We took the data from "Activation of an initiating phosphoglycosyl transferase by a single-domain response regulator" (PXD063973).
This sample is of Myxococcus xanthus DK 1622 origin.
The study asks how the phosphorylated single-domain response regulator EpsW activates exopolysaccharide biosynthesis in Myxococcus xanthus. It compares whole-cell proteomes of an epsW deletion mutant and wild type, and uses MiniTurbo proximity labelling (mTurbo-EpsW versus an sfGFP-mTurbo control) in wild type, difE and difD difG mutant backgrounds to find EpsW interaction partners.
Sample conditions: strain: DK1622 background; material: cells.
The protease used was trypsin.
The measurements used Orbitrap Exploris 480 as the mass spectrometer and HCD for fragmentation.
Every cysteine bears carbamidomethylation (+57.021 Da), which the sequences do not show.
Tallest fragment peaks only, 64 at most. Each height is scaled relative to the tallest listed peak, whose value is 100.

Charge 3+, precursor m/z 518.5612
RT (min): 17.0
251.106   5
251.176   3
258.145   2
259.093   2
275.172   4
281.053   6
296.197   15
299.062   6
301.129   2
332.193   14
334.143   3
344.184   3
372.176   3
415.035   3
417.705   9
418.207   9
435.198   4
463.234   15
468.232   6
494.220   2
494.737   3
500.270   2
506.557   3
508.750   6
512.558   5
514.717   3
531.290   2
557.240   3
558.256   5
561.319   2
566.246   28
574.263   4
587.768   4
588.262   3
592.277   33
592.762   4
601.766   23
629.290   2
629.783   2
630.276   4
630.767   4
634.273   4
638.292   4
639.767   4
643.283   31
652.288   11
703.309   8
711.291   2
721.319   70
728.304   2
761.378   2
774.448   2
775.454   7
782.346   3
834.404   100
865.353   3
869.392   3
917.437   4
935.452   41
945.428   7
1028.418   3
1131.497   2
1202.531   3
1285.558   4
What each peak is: y2 +MT 251.11; b3 +GSI 258.15; b8 869.39; b8++ 435.20; b10 +FD 1131.50; b10++ 566.25; b11 +A 1202.53; b11++ 601.77; b12++ +T 652.29; y3-H2O 334.14; y11-H2O++ 639.77; b10-H2O++ 557.24; b11-H2O++ 592.76; b12-H2O 1285.56; b12-H2O++ 643.28; p-H2O+++ 512.56
Peptide call: GSIYHSHSFDATMT
Assignment confidence: almost certain
Elemental formula: C67H96N18O23S; Precursor mass error: +0.1 ppm; Explained intensity: 23%; Backbone bonds with an ion: 5 of 13; Organism: Myxococcus xanthus; Observed mass: 1552.662 Da; Specificity: one end was not made by the enzyme; Residues the ladder does not order: G1-I3, Y4-S8, F9-D10, M13-T14